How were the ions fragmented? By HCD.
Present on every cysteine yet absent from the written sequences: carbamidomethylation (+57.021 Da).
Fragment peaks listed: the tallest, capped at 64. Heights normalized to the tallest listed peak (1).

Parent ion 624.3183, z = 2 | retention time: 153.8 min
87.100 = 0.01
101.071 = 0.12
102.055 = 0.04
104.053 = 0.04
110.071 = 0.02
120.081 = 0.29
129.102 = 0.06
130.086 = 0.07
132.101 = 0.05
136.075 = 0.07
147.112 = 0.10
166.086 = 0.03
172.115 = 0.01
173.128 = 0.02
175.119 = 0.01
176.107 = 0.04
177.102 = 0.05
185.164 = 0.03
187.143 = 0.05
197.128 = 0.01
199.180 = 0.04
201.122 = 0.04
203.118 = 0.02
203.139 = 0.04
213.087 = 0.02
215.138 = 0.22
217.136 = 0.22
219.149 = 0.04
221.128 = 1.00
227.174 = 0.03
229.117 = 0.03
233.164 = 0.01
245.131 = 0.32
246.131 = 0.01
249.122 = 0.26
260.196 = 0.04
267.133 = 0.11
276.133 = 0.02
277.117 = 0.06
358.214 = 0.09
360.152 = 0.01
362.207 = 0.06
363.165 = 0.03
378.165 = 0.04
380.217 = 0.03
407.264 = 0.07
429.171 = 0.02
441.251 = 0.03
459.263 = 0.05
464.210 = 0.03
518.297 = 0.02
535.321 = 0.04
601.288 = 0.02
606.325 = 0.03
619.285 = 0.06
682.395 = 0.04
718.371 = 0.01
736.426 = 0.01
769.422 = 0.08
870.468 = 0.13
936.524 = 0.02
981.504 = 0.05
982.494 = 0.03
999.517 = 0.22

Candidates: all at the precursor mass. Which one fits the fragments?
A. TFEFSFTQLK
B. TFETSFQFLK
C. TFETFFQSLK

Result: B, TFETSFQFLK.

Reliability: secure, 99%
Labelled peaks: a2 (221.128), F immonium (120.081), b2 (249.122), y8 (999.517), y7 (870.468), Q immonium (101.071), y1 (147.112), y6 (769.422), y1-NH3 (130.086), y3 (407.264), y1-H2O (129.102), internal FE (277.117), y8-H2O (981.504), y5 (682.395), b3 (378.165), E immonium (102.055), y2 (260.196), y4 (535.321), y8-NH3 (982.494), internal SFQ (363.165), internal TSFQ (464.210), internal FQ (276.133), y4-NH3 (518.297), b3-H2O (360.152)